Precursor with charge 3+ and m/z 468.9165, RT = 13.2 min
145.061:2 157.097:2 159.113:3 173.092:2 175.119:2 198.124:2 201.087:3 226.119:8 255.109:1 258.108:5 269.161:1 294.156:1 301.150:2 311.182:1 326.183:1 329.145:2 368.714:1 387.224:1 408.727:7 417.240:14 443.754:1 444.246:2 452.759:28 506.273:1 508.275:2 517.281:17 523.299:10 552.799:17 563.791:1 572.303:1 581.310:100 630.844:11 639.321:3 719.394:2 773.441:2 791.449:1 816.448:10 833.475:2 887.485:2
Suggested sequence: GSVGAEAPGRPPGPR (99%)
Modifications: none
Formula: C59H97N21O19
Theoretical neutral mass: 1403.7270 Da
Explained intensity: 93%
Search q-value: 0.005
Protein's organism: Mus musculus
Precursor neutral mass: 1403.728 Da
Order not fixed by the main ion series: G1-S2, G9-R10, P11-P14
Assigned peaks:
175.119 → y1
523.299 → y5
368.714 → y7++
833.475 → y8
417.240 → y8++
452.759 → y9++
517.281 → y10++
552.799 → y11++
581.310 → y12++
630.844 → y13++
145.061 → b2
301.150 → b4
311.182 → y3-H2O
506.273 → y5-NH3
719.394 → y7-NH3
816.448 → y8-NH3
408.727 → y8-NH3++
887.485 → y9-NH3
444.246 → y9-NH3++
508.275 → y10-H2O++
572.303 → y12-H2O++
226.119 → b3-H2O
157.097 → int(VG)
173.092 → int(AE-CO)
201.087 → int(AE)
258.108 → int(GAE)
329.145 → int(GAEA)

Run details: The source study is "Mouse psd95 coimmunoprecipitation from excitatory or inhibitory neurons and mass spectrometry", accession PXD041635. The sample comes from Mus musculus. Conditions of this sample: genotype: PSD95-GFP knock-in, Cre in CaMKII excitatory neurons; neuron type: excitatory; extract: GFP nanobody pull-down of PSD95 complexes. Proteins were proteolysed with trypsin. Recorded with HCD fragmentation (instrument: LTQ).